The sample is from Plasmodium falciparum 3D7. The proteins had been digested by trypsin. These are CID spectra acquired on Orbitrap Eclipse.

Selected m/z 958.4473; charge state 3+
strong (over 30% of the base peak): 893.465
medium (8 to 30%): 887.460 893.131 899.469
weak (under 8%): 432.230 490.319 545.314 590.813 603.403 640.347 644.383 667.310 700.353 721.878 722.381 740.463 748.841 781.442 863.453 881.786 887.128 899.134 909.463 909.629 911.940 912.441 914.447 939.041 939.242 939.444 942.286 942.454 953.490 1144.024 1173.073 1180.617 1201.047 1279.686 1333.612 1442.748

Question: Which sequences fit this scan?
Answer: [TMT6plex]-SDIVHGDNIVYS[Phospho]NNS[Phospho]EHLNK[TMT6plex] - very high

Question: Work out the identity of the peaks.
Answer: b10 1279.686, b10 2+ 640.347, b4 644.383, b5 781.442, b2 432.230, y13-H3PO4 2+ isotope 912.441, b9 2+ 590.813, y10-H3PO4 2+ 748.841, b11 2+ isotope 722.381, y2 490.319, b9 1180.617, b11 1442.748, y3 603.403, b11 2+ 721.878, y9-H3PO4 2+ 667.310, y4 740.463, y13-H3PO4 2+ 911.940, b3 545.314, b7 953.490, y9-H3PO4 1333.612